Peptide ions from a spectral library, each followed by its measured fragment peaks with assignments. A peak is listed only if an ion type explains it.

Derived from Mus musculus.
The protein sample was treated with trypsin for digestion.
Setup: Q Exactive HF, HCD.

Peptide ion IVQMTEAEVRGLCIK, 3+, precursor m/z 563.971
101.071 [251] Imm-Q, 129.102 [300] y(1)-H2O, 130.086 [233] y(1)-NH3, 147.113 [391] y(1), 185.165 [999] a(2), 213.160 [300] b(2), 324.191 [198] b(3)-NH3, 341.219 [199] b(3), 559.304 [190] y(10)^2+, 609.830 [329] y(11)^2+
675.350 [392] y(12)^2+, 730.374 [372] y(13)-H2O^2+, 730.866 [586] y(13)-NH3^2+, 739.378 [343] y(13)^2+, 788.917 [175] y(14)^2+, 988.555 [156] y(9), 1218.644 [226] y(11)
Posterior probability: 0.99